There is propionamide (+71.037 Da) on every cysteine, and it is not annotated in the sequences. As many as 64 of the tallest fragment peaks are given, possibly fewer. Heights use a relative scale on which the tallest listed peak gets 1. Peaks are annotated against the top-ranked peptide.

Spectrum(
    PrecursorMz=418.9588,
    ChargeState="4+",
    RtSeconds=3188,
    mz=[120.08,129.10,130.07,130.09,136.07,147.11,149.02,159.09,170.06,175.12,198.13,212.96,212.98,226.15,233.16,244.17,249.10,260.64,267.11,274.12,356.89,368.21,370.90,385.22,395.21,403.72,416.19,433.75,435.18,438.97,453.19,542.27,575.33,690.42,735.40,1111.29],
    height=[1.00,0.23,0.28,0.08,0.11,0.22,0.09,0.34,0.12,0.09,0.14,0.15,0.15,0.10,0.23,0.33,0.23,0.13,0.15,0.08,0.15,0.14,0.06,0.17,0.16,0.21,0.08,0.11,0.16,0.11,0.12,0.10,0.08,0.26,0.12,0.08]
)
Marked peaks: 159.09 (immonium W), 244.17 (y2), 249.10 (b2-H2O), 129.10 (y1-H2O), 147.11 (y1), 403.72 (y7(2+)), 395.21 (y7-NH3(2+)), 435.18 (b3-H2O), 267.11 (b2), 368.21 (y6(2+)), 453.19 (b3), 735.40 (y6), 136.07 (immonium Y), 226.15 (y2-H2O), 130.09 (y1-NH3)
Suggested sequence: EHWLDWAAEKYPK
Match confidence: 99%
Modifications: none | Chemical formula: C80H109N19O21 | Matched intensity: 43% | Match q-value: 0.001 | Protein's organism: Bos taurus | Observed mass: 1671.806 Da | Residues the ladder does not order: E1-H2, L4-W6, A8-Y11

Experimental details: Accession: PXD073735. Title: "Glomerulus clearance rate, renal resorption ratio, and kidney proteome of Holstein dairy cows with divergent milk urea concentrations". Source organism: Bos taurus. Experimental condition: strain: German Holstein; material: kidney cortex and medulla; medium: total mixed ration, 15% crude protein. The digest was prepared with trypsin. Run on Q Exactive HF.